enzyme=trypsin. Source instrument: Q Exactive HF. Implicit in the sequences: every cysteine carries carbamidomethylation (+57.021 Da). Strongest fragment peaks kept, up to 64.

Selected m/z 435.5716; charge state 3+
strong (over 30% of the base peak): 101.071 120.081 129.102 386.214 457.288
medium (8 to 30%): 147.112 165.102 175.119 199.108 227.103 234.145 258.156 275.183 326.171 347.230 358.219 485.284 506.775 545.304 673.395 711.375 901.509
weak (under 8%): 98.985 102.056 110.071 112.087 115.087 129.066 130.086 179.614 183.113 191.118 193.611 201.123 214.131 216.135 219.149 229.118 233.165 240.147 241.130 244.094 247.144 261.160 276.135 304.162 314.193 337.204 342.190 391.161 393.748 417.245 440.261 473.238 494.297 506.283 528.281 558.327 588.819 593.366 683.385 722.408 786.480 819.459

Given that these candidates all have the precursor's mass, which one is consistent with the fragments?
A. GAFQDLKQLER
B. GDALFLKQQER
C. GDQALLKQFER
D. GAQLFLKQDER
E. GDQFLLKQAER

A, sequence GAFQDLKQLER. For the b and y ions, the match counts are 12 for A, 3 for B, 2 for C, 4 for D and 2 for E.

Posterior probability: 0.99
Fragment ions: 175.12 y1; 304.16 y2; 417.25 y3; 545.30 y4; 673.40 y5; 337.20 y5(2+); 786.48 y6; 393.75 y6(2+); 901.51 y7; 588.82 y9(2+); 129.07 b2; 276.14 b3; 528.28 y4-17; 506.28 y8-18(2+); 506.78 y8-17(2+); 101.07 a2; 391.16 internal FQD; 102.06 E immonium; 112.09 R-17 immonium; 120.08 F immonium
Probable co-eluting peptide: RTQVPEVFLSK (3+, m/z 435.25): 147.11 y1; 234.15 y2; 258.16 b2; 347.23 y3; 386.21 b3; 485.28 b4; 494.30 y4; 593.37 y5; 711.38 b6; 722.41 y6; 819.46 y7